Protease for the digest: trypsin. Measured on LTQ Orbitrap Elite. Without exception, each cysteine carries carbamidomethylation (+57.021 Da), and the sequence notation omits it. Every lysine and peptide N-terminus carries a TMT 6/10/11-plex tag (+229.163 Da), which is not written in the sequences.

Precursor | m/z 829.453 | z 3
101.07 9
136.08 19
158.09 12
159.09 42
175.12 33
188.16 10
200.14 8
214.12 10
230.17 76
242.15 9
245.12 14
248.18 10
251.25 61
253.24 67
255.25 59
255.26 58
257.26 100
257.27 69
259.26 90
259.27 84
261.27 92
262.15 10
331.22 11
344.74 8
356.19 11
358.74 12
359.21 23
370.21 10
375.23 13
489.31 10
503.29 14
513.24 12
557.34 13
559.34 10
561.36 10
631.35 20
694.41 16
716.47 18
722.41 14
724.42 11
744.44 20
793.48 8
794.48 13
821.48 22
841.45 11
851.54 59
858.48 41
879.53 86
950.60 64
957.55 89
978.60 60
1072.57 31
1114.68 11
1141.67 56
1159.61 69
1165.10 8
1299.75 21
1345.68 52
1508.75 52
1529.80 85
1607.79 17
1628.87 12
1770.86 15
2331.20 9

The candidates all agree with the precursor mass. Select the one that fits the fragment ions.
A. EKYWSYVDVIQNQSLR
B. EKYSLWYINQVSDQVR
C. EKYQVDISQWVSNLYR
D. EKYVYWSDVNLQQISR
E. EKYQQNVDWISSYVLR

D, EKYVYWSDVNLQQISR. Matched b and y ions: 14 for A, 7 for B, 7 for C, 21 for D and 7 for E.

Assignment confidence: firm, 99%
Explained peaks: 101.07 imm Q, 136.08 imm Y, 158.09 y(1)-NH3, 159.09 imm W, 175.12 y(1), 214.12 int. VN, 230.17 tag ion, 242.15 int. LQ, 245.12 y(2)-NH3, 262.15 y(2), 331.22 a(1), 356.19 int. NLQ, 358.74 b(2)++, 359.21 b(1), 370.21 int. LQQ, 375.23 y(3), 503.29 y(4), 631.35 y(5), 716.47 b(2), 744.44 y(6), 841.45 y(7)-NH3, 851.54 a(3), 858.48 y(7), 879.53 b(3), 957.55 y(8), 978.60 b(4), 1072.57 y(9), 1141.67 b(5), 1159.61 y(10), 1345.68 y(11), 1508.75 y(12), 1529.80 b(8), 1628.87 b(9), 1770.86 y(14)